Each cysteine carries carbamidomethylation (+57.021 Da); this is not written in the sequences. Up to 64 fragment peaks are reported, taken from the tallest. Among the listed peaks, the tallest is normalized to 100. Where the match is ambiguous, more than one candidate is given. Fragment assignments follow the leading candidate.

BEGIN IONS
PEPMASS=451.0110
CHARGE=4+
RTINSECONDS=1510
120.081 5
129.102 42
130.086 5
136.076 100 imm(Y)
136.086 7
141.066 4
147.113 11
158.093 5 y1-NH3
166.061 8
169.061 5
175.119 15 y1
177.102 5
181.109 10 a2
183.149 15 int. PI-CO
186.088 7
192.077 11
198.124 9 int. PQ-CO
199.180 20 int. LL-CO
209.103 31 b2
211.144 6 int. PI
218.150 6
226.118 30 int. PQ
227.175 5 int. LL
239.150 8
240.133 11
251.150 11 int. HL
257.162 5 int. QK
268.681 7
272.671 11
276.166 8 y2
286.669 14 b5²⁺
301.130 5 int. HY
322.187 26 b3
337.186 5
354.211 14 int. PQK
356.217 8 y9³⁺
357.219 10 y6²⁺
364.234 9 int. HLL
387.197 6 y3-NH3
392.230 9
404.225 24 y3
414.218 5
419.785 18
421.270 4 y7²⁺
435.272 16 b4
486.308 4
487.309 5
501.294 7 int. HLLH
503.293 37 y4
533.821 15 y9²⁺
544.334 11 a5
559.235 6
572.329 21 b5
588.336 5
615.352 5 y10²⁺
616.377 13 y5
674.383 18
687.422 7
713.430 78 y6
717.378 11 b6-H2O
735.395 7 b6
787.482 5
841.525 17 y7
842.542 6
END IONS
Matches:
- AHLLHYPQKPIVQTR | 0.99
Elemental formula: C83H133N25O20
Precursor error: -0.5 ppm
Intensity explained: 72%
Neutral mass: 1800.015 Da

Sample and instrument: The peptides come from proteins digested with trypsin. Note that the data were acquired on Orbitrap Exploris 480 with HCD fragmentation.